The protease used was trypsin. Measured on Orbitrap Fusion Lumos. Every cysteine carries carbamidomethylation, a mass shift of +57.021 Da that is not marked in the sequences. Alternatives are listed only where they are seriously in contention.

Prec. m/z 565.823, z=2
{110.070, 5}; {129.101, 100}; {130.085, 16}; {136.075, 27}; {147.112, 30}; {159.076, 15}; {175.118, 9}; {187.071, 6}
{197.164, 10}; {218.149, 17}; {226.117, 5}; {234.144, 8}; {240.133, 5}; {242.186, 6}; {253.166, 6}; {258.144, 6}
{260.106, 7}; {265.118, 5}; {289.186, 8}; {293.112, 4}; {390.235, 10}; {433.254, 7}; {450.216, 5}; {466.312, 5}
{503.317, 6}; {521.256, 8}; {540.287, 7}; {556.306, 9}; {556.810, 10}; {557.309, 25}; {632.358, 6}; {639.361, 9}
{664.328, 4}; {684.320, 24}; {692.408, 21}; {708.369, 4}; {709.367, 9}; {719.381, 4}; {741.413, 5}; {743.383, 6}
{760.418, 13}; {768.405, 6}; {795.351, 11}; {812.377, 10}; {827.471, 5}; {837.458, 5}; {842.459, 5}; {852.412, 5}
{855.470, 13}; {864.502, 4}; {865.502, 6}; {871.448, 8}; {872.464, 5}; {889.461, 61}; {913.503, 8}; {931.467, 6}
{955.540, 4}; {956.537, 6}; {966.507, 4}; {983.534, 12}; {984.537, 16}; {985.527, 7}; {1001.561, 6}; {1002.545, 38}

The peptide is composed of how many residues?
Residues: 10.

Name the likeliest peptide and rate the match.
KIEQELTAAK [0.99]

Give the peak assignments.
147.112 is y1; 218.149 is y2; 289.186 is y3; 390.235 is y4; 503.317 is y5; 632.358 is y6; 760.418 is y7; 889.461 is y8; 1002.545 is y9; 242.186 is b2; 741.413 is b6; 842.459 is b7; 913.503 is b8; 984.537 is b9; 129.101 is y1-H2O; 130.085 is y1-NH3; 871.448 is y8-H2O; 985.527 is y9-NH3; 956.537 is a9; 557.309 is precursor-NH3++
Likely interfering peptide: DAMQYASESK, charge 2, m/z 565.24; its peaks: 187.071 is b2; 234.144 is y2; 450.216 is y4; 521.256 is y5; 684.320 is y6; 812.377 is y7